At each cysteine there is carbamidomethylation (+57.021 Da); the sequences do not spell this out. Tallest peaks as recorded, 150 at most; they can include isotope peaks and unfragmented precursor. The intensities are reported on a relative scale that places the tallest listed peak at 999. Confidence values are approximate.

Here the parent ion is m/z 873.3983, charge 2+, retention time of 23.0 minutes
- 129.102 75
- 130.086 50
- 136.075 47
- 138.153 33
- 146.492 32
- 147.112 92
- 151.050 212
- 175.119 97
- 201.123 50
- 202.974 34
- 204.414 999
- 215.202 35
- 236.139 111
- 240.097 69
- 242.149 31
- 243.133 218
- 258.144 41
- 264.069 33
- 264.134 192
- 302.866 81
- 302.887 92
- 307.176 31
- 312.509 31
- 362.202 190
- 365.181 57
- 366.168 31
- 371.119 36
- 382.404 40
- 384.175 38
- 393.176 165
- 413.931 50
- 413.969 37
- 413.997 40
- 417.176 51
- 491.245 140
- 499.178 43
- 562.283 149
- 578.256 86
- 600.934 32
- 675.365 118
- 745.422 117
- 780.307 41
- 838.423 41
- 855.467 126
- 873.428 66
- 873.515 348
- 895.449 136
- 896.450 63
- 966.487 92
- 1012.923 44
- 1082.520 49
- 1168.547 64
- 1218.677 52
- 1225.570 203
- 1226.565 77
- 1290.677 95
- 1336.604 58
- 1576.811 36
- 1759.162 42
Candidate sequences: {"AGLEQGSDAGYLAESQK + a sodium ion in place of a proton (+21.982 Da) (site open)": "strong"}
Protein match: Trifunctional enzyme subunit alpha, mitochondrial (Hadha, Q8BMS1) | Protein positions: 310-326 | Protein's organism: Mus musculus
Labelled peaks: [(129.102, "y1-H2O"), (130.086, "y1-NH3"), (136.075, "immonium Y"), (147.112, "y1"), (242.149, "b3"), (258.144, "y2-NH3"), (362.202, "y3"), (365.181, "a4"), (393.176, "b4"), (491.245, "y4"), (562.283, "y5"), (578.256, "b6"), (675.365, "y6"), (780.307, "b8"), (838.423, "y7"), (895.449, "y8"), (896.450, "y8 13C"), (966.487, "y9"), (1168.547, "y11"), (1225.570, "y12"), (1226.565, "y12 13C"), (1336.604, "y13-NH3")]

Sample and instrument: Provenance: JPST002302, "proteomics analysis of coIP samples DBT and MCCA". This one is from Mus musculus. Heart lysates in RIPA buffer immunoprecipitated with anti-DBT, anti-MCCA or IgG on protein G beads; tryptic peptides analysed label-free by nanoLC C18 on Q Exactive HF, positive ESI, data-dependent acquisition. Conditions of this sample: treatment: anti-DBT antibody pull-down. Proteins were cut into peptides with trypsin. Fragmentation type: HCD.